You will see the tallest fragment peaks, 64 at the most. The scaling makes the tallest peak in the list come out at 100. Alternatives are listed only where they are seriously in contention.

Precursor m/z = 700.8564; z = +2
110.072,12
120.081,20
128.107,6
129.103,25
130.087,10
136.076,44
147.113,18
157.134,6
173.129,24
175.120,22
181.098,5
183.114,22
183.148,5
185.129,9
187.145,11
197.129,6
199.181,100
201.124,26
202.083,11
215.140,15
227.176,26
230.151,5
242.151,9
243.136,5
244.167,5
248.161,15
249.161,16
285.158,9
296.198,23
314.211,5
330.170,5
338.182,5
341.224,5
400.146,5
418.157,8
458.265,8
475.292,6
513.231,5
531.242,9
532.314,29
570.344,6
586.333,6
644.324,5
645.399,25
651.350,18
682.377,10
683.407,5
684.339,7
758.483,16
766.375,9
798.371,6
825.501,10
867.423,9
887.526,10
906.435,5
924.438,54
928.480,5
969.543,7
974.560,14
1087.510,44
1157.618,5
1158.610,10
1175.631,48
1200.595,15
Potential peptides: {"VTLYGTDAEIYR": "50%", "VTIYGTDAEIYR": "50%"}
Mass alone cannot separate the I and L versions.
Precursor neutral mass: 1399.698 Da
Labelled peaks (top candidate): 175.120 = y1 +R, 338.182 = y2 +Y, 651.350 = y5 +AEI, 766.375 = y6 +D, 867.423 = y7 +T, 924.438 = y8 +G, 1087.510 = y9 +Y, 1200.595 = y10 +L, 201.124 = b2 +VT, 314.211 = b3 +L, 906.435 = y8-H2O, 183.114 = b2-H2O, 296.198 = b3-H2O, 173.129 = a2, 136.076 = Y immonium
Looks chimeric with: IISNSEIIGNITK (2+, m/z 701.40): 147.113 = y1, 227.176 = b2, 248.161 = y2, 475.292 = y4, 532.314 = y5, 644.324 = b6, 645.399 = y6, 758.483 = y7, 887.526 = y8, 974.560 = y9, 1175.631 = y11

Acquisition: Protease used: trypsin. Tandem mass spectra were obtained by HCD.